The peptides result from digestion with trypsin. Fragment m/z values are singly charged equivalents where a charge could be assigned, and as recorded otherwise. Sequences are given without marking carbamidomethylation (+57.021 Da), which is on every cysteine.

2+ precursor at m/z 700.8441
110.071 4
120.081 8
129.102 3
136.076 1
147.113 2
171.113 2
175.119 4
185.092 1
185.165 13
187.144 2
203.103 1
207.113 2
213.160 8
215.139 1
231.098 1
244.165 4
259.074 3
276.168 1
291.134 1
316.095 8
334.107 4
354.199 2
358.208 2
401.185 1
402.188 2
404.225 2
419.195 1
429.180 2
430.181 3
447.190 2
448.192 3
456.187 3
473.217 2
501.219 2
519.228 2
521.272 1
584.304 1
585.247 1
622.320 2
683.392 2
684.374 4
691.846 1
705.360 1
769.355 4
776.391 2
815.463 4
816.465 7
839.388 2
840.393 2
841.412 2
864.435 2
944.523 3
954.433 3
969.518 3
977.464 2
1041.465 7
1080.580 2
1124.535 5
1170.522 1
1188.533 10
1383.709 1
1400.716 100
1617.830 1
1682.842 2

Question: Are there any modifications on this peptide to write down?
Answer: Yes, the peptide carries oxidation on M7.

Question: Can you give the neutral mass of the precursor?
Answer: Using (m/z − 1.00728) × 2, the mass is 1399.674 Da.

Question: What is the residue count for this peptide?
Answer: It has 12 residues.

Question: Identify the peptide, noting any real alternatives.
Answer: LVFSNAM(+15.99)TYNPK - 99%

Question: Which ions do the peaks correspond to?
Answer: 185.165 a(2), 1188.533 y(10), 120.081 imm(F), 213.160 b(2), 1041.465 y(9), 1124.535 y(10)-CH4SO, 769.355 y(6), 244.165 y(2), 954.433 y(8), 129.102 y(1)-H2O, 977.464 y(9)-CH4SO, 840.393 y(7), 622.320 y(5), 358.208 y(3), 147.113 y(1), 776.391 y(7)-CH4SO, 136.076 imm(Y), 1170.522 y(10)-H2O, 521.272 y(4), 705.360 y(6)-CH4SO, 691.846 p-H2O^2+

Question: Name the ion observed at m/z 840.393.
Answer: m/z 840.393, ion y(7), the last 7 residues (AMTYNPK), charge 1+.